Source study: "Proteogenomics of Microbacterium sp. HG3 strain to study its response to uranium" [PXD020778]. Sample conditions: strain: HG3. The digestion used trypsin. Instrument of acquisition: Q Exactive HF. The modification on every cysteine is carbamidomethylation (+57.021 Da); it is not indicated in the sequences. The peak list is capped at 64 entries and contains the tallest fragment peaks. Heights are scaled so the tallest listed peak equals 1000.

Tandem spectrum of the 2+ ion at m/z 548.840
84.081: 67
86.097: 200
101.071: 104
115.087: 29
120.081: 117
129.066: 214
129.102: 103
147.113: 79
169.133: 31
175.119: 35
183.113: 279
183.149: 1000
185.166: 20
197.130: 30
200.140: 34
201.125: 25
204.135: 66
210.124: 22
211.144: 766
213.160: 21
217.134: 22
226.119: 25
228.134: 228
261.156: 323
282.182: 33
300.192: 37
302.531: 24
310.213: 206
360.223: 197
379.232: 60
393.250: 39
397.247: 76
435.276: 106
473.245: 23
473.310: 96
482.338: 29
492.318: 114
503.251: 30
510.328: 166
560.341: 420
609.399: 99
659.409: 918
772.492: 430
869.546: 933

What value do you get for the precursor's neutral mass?
From (m/z − 1.00728) × 2 we get 1095.665 Da.

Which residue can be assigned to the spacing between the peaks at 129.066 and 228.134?
Between the peaks lies a gap of 99.068, matching valine (V), for which the residue mass is 99.068.

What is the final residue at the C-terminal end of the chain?
That is lysine (K).

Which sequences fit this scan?
GAVPLVSLVGGK, probability 99%

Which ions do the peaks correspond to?
84.081 → Imm-K-NH3
86.097 → Imm-L/I
101.071 → a2
129.066 → b2
129.102 → y1-H2O
147.113 → y1
169.133 → VP-CO internal
183.113 → SL-H2O internal
183.149 → PL-CO internal
185.166 → LV-CO internal
197.130 → VP internal
200.140 → a3
201.125 → SL internal
204.135 → y2
210.124 → b3-H2O
211.144 → PL internal
213.160 → LV internal
228.134 → b3
261.156 → y3
282.182 → LVS-H2O internal
300.192 → LVS internal
310.213 → VPL internal
360.223 → y4
397.247 → PLVS internal
435.276 → y9++
473.310 → y5
510.328 → PLVSL internal
560.341 → y6
609.399 → PLVSLV internal
659.409 → y7
772.492 → y8
869.546 → y9

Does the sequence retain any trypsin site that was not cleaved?
No.